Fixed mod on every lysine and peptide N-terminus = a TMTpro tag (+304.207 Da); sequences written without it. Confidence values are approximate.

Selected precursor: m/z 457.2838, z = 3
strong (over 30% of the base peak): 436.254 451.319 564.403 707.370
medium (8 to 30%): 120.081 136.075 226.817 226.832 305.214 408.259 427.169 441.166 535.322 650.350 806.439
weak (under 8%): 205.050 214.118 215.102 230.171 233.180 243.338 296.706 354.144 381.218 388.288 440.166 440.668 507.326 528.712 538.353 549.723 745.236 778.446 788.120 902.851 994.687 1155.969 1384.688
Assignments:
ion	m/z
y1	451.319
y2	564.403
b1	436.254
b2	535.322
b3	650.350
b4	707.370
b5	806.439
a1	408.259
a2	507.326
a5	778.446
internal-VD	215.102
tag ion	305.214
Suggested sequence: MVDGVIK - near certain
PTMs: only the fixed ones; Molecular formula: C49[13C]14H110N10[15N]4O16S; Monoisotopic mass: 1368.8296 Da; Share of listed intensity explained: 66%; Bond coverage: 6 of 6; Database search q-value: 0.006; Taxon: Bdellovibrio bacteriovorus

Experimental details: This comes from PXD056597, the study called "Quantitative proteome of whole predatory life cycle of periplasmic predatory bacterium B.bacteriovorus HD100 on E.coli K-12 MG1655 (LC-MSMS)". Biological source: Bdellovibrio bacteriovorus HD100. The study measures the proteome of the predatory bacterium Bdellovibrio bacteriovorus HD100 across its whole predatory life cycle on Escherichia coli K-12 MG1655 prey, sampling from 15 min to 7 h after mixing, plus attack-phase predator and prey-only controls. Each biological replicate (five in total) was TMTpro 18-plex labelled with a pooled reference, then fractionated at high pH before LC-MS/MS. The sample: strain: HD100 and K-12 MG1655; material: cell pellet; genotype: wild type; medium: Ca/HEPES buffer. Cleavage enzyme: trypsin. What were the spectra measured on? Orbitrap Fusion Lumos.